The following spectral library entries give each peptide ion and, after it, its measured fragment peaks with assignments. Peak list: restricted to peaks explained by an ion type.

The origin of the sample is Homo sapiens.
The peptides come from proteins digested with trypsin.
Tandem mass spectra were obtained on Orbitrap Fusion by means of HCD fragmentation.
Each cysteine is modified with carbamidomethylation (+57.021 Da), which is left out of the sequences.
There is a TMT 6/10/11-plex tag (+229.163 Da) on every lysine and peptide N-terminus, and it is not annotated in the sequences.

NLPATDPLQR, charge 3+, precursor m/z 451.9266
<pre>
141.102[2%] internal PA-28
169.097[2%] internal PA
175.119[10%] y1
217.082[3%] internal TD
230.170[18%] tag ion
257.161[18%] y4^2
286.152[5%] y2-17
303.177[8%] y2
339.203[3%] internal PLQ
344.213[37%] b1
399.234[3%] y3-17
416.262[15%] y3
429.302[20%] a2
457.297[100%] b2
496.288[8%] y4-17
513.314[100%] y4
554.350[3%] b3
597.389[15%] a4
625.387[23%] b4
628.343[6%] y5
708.424[3%] b5-18
726.435[2%] b5
729.390[10%] y6
782.413[4%] y7-18
800.426[5%] y7
841.461[5%] b6
</pre>
Confidence: 99%

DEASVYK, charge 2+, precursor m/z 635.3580
<pre>
230.170[100%] tag ion
345.196[37%] b1
376.275[51%] y1
446.244[16%] a2
474.240[40%] b2
517.281[10%] a3
539.339[55%] y2
545.278[26%] b3
626.358[34%] p-18^2
632.308[36%] b4
638.407[18%] y3
703.383[13%] a5
713.369[10%] b5-18
725.441[36%] y4
731.379[56%] b5
796.477[43%] y5
894.445[30%] b6
925.521[34%] y6
</pre>
Confidence: 99%

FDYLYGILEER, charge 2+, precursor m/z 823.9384
<pre>
120.080[30%] imm(F)
136.076[44%] imm(Y)
175.119[66%] y1
230.170[100%] tag ion
304.161[64%] y2
377.237[17%] b1
492.266[96%] b2
655.326[26%] b3
768.413[53%] b4
815.421[17%] p-17^2
879.456[24%] y7
931.467[17%] b5
988.498[51%] b6
992.538[22%] y8
1101.571[39%] b7
1155.609[100%] y9
1214.659[31%] b8
1270.624[40%] y10
1343.698[27%] b9
</pre>
Confidence: 99%

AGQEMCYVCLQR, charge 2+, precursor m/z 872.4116
<pre>
133.043[15%] imm(C(cam))
136.076[17%] imm(Y)
175.119[43%] y1
230.170[100%] tag ion
273.212[26%] a1
286.151[18%] y2-17
301.207[32%] b1
358.229[22%] b2
458.292[11%] a3
486.287[22%] b3
559.266[11%] y4-17
576.294[14%] y4
587.334[11%] a4
615.330[41%] b4
746.373[26%] b5
838.429[11%] y6
906.402[42%] b6
998.454[16%] y7
1041.468[12%] a7
1069.465[39%] b7
1129.496[27%] y8
1168.534[38%] b8
1258.535[18%] y9
1328.566[19%] b9
1443.620[42%] y11
</pre>
Confidence: 99%